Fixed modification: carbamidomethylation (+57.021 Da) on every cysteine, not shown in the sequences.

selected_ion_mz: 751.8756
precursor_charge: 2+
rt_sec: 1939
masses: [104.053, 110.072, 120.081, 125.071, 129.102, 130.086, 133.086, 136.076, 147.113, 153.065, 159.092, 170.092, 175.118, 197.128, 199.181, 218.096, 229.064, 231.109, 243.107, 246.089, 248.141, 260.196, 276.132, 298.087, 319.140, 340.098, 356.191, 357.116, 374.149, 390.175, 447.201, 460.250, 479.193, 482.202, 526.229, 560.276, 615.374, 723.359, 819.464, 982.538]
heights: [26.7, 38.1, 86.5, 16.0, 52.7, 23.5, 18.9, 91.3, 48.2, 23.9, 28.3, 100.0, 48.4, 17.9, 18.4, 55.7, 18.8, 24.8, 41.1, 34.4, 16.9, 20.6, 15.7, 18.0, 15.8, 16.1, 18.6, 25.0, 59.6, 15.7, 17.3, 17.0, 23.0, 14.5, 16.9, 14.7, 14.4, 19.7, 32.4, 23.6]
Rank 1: NMQFYGFNQLIK
Estimated probability: 99%
Mods: none | Formula: C70H103N17O18S | Monoisotopic mass: 1501.7388 Da | Error: -1.4 ppm | Share of listed intensity explained: 61% | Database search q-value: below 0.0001 | Protein match: Retinal guanylyl cyclase 2 (Gucy2f, Q5SDA5) | Measured neutral mass: 1501.737 Da | Order not shown by the fragments: N1-M2, G6-F7, N8-L10
Explained peaks:
147.113 y1
260.196 y2
615.374 y5
819.464 y7
982.538 y8
246.089 b2
374.149 b3
129.102 y1-H2O
130.086 y1-NH3
229.064 b2-NH3
357.116 b3-NH3
218.096 a2
243.107 internal NQ
248.141 internal QF-CO
276.132 internal QF
319.140 internal GFN
356.191 internal NQL
390.175 internal FNQ
482.202 internal YGFN
104.053 imm. M
120.081 imm. F
136.076 imm. Y

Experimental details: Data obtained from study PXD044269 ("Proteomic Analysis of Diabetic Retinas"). Sample from Mus musculus. The sample: strain: C57BL/6J; material: retina; extract: global proteome (no glycan enrichment). Digestion enzyme: trypsin. Fragmentation: HCD; instrument: LTQ Orbitrap Velos.